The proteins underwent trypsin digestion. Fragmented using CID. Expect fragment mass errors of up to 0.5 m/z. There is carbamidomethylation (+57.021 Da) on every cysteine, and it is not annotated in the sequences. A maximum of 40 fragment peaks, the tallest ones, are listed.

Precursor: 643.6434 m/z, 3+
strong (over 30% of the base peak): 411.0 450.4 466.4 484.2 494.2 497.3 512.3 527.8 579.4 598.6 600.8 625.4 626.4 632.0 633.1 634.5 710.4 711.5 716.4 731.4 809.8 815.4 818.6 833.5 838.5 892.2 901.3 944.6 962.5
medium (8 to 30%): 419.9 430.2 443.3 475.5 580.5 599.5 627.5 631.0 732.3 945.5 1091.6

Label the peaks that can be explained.
450.4,y3
579.4,y4
710.4,y5
838.5,y6
419.9,y6^2
484.2,y7^2
598.6,y9^2
833.5,b7
962.5,b8
1091.6,b9
818.6,b13^2
892.2,b14^2
475.5,y7-H2O^2
716.4,b6-H2O
580.5,y4 iso1
711.5,y5 iso1

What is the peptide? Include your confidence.
EFERATVEEQMERFK
Estimated confidence: confident

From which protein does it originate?
Surfactin synthase subunit 2 (srfAB, Q04747), residues 3524 to 3538.

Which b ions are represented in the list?
b7, b8, b9, b13 and b14.

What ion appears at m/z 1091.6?
For m/z 1091.6, the assignment is b9: the first 9 residues (EFERATVEE), charge 1+.

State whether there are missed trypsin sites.
2, C-terminal to R4 and R13.